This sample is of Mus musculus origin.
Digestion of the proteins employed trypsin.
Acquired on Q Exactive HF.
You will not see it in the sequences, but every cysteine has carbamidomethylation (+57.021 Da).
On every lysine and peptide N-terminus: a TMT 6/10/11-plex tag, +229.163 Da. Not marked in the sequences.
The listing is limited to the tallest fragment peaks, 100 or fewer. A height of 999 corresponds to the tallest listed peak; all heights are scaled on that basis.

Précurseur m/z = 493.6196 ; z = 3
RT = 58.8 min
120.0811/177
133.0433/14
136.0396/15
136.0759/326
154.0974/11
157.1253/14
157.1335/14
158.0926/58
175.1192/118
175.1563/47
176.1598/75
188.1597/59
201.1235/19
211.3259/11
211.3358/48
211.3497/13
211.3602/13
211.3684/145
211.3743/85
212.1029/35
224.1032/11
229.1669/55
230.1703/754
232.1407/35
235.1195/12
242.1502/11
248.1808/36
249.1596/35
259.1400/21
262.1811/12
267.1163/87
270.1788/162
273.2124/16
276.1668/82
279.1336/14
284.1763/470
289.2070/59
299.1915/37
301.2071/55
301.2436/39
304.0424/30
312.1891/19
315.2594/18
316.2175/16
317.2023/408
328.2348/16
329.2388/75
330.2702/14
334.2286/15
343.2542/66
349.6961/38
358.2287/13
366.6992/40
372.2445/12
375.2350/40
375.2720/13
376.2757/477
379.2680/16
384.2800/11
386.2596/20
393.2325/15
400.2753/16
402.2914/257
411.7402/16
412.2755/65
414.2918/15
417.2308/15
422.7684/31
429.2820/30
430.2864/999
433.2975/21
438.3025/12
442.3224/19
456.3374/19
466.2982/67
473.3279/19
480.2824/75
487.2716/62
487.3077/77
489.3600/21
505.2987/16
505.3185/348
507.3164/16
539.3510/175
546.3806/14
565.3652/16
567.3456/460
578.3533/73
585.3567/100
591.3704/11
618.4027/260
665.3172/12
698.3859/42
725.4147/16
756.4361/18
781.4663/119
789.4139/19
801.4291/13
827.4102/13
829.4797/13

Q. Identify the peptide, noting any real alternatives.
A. SLHMYLEK - high

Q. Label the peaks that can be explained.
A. 376.2757 -> y1; 505.3185 -> y2; 618.4027 -> y3; 781.4663 -> y4; 317.2023 -> b1; 430.2864 -> b2; 567.3456 -> b3; 284.1763 -> b3++; 698.3859 -> b4; 349.6961 -> b4++; 487.3077 -> y2-H2O; 412.2755 -> b2-H2O; 289.2070 -> a1; 402.2914 -> a2; 539.3510 -> a3; 136.0759 -> immonium Y; 230.1703 -> whole tag

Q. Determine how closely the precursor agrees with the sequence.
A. Error +0.1 ppm vs. calculated m/z 493.6196.

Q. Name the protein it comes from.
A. Enoyl-CoA delta isomerase 1, mitochondrial (Eci1, P42125), residues 276 to 283.